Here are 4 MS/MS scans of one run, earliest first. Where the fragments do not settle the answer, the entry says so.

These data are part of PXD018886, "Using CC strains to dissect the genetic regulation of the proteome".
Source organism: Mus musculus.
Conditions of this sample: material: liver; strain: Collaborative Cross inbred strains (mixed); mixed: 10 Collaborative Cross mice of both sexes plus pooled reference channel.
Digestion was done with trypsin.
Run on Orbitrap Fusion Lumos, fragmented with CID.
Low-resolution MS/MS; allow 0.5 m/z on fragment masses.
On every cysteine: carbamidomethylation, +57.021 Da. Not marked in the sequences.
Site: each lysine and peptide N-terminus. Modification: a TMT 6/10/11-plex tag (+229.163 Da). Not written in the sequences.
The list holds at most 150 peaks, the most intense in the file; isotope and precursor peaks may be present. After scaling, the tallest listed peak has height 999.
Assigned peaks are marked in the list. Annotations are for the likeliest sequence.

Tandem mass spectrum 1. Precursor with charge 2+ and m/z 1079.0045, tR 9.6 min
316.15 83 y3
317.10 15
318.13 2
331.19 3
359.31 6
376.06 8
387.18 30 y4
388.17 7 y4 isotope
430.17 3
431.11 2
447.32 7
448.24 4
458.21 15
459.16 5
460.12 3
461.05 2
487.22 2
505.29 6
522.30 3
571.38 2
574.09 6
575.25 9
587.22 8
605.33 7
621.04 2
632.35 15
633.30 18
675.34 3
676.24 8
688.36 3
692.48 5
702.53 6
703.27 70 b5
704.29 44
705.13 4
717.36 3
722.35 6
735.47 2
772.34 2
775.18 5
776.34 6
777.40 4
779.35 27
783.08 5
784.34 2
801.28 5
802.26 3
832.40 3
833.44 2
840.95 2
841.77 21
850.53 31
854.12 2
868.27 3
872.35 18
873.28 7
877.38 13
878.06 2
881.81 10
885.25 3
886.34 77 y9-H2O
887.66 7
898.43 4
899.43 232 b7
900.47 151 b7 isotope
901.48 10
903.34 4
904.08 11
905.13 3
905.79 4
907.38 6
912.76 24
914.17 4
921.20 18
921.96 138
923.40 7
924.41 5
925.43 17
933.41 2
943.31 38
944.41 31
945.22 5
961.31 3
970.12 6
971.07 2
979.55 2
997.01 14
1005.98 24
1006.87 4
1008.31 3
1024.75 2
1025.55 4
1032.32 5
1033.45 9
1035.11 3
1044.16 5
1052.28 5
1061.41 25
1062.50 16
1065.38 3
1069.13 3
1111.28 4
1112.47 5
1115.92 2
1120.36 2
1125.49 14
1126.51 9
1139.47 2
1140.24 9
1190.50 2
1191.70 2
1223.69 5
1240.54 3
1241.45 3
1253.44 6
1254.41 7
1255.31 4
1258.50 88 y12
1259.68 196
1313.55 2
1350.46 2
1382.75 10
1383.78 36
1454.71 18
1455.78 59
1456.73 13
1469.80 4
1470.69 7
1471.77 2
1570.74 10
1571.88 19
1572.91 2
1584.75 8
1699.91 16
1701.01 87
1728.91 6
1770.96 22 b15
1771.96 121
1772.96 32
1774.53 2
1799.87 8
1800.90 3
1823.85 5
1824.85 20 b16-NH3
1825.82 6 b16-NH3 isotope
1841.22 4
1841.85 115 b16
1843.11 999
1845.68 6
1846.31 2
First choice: EAGSEPVPEQESTEAAPAE
Est. probability: 0.99
PTMs: only the fixed ones
Bonds covered: 4 of 18
Protein's organism: Mus musculus

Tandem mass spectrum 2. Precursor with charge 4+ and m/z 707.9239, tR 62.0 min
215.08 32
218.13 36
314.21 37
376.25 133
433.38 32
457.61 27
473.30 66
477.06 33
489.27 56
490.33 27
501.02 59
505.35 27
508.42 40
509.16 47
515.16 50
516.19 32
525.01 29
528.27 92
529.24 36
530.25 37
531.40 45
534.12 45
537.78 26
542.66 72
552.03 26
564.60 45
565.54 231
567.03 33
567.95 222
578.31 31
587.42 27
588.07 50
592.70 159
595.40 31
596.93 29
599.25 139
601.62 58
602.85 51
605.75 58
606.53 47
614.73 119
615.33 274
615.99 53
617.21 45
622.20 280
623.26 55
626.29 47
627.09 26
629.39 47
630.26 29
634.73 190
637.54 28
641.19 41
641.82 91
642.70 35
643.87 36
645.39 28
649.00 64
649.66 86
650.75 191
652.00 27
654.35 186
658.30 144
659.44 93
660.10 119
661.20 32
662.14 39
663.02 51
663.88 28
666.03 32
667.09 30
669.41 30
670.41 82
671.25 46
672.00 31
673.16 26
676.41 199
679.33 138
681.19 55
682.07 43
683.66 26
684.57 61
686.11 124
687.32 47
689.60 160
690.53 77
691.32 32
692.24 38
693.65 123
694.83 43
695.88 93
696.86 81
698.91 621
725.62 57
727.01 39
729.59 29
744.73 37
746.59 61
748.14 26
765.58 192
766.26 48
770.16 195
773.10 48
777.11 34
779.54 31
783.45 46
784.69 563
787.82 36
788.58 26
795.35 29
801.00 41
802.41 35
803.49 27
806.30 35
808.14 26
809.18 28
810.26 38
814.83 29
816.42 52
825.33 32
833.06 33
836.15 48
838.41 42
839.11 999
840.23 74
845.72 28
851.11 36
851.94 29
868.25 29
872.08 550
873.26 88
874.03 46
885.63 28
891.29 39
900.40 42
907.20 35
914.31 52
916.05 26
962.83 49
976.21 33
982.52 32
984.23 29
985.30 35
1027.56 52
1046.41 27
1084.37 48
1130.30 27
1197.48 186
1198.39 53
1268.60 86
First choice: unassigned

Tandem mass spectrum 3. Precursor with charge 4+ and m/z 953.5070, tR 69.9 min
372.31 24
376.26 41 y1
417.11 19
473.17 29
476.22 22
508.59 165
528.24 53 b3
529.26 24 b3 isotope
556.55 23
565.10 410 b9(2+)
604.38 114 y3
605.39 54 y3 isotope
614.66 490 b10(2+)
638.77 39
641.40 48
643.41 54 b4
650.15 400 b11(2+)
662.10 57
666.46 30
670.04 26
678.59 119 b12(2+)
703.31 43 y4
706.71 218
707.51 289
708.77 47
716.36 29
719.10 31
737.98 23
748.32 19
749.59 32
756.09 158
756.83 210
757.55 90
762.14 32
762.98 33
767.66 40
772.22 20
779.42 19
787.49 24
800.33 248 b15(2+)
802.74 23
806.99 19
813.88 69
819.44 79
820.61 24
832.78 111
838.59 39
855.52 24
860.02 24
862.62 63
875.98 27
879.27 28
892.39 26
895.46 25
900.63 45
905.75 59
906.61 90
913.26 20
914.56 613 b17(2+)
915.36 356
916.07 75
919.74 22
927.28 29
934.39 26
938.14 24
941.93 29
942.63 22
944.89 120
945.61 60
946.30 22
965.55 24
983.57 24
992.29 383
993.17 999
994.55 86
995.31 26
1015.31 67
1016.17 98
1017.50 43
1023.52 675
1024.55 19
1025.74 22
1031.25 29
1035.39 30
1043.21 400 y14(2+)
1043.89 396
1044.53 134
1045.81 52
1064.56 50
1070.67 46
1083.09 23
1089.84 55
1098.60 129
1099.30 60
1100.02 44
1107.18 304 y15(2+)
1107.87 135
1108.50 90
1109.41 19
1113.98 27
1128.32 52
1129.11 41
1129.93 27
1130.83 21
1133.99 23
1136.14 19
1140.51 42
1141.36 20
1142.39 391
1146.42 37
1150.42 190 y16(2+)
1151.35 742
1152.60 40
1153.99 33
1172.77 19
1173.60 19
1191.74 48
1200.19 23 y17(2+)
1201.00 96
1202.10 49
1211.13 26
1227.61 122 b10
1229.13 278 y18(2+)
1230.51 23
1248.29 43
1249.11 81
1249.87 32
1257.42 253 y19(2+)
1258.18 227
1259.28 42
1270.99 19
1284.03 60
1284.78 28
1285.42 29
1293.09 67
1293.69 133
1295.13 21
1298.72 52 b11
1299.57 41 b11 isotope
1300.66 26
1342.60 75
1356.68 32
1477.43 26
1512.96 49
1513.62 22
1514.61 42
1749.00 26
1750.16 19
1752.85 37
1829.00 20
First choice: QVADEGDALVAGGVSQTPSYLSCKSEVEVK
Est. probability: 0.99
PTMs: only the fixed ones
Bonds covered: 14 of 29

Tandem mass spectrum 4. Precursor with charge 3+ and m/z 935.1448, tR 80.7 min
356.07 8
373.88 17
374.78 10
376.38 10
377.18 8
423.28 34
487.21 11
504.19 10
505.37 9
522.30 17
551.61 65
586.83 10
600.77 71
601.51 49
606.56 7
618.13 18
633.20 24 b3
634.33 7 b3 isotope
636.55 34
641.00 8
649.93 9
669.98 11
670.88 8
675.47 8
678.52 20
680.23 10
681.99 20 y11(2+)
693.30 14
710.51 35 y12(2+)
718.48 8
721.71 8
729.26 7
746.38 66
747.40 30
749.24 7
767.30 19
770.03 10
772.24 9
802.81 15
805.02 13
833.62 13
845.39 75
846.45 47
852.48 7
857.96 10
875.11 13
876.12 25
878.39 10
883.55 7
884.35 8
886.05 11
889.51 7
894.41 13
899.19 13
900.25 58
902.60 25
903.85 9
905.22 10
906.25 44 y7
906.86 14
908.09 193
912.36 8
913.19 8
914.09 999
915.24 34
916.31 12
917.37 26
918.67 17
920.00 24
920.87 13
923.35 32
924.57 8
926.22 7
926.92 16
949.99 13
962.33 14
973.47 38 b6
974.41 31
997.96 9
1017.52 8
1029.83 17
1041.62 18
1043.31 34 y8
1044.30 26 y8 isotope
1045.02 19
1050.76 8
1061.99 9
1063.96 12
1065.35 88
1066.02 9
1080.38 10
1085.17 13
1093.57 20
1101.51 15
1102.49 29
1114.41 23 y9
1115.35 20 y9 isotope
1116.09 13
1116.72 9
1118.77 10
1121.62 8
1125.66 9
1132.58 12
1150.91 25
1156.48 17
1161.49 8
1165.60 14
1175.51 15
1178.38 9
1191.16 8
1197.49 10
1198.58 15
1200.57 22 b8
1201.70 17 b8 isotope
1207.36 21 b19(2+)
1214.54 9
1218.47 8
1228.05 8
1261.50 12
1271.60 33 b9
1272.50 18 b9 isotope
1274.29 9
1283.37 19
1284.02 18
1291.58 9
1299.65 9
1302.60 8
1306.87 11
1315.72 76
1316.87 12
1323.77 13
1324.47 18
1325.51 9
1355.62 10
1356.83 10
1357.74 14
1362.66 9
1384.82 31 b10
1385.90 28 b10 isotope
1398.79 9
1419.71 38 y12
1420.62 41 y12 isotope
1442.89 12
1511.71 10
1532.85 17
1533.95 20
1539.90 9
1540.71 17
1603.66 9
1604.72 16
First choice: FQQLVQQVALGTM(ox)AHCQNLTDR
Est. probability: 0.99
PTMs: oxidation on M13
Bonds covered: 10 of 21
Protein's organism: Mus musculus